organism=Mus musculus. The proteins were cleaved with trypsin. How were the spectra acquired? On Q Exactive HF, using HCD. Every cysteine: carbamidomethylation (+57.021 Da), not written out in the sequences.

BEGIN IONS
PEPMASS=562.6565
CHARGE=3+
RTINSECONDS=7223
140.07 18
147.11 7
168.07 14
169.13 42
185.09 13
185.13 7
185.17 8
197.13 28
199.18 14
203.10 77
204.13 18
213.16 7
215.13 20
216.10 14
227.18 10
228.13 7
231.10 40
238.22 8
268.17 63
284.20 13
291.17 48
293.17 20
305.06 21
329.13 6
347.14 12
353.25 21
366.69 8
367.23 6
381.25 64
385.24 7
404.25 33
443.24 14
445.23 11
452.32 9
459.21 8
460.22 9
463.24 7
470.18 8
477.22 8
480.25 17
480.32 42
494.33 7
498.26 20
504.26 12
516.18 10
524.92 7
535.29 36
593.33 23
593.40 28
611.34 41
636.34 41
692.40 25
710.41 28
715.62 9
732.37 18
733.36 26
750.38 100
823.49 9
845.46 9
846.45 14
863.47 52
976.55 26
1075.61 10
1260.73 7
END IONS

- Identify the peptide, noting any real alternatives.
  1. TEPVALVLLNTMLSGK	very strong, 99%

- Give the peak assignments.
    147.11 y1
  204.13 y2
  291.17 y3
  404.25 y4
  535.29 y5
  636.34 y6
  750.38 y7
  863.47 y8
  976.55 y9
  1075.61 y10
  231.10 b2
  498.26 b5
  611.34 b6
  710.41 b7
  823.49 b8
  732.37 y7-H2O
  733.36 y7-NH3
  366.69 y7-H2O²⁺
  845.46 y8-H2O
  846.45 y8-NH3
  480.25 b5-H2O
  593.33 b6-H2O
  692.40 b7-H2O
  203.10 a2
  169.13 internal PV-CO
  185.13 internal AL
  185.17 internal LV-CO
  197.13 internal PV
  199.18 internal LL-CO
  213.16 internal LV
  216.10 internal NT
  227.18 internal LL
  228.13 internal LN
  268.17 internal PVA
  284.20 internal VAL
  329.13 internal NTM-H2O
  347.14 internal NTM
  381.25 internal PVAL
  460.22 internal LNTM
  480.32 internal PVALV
  593.40 internal PVALVL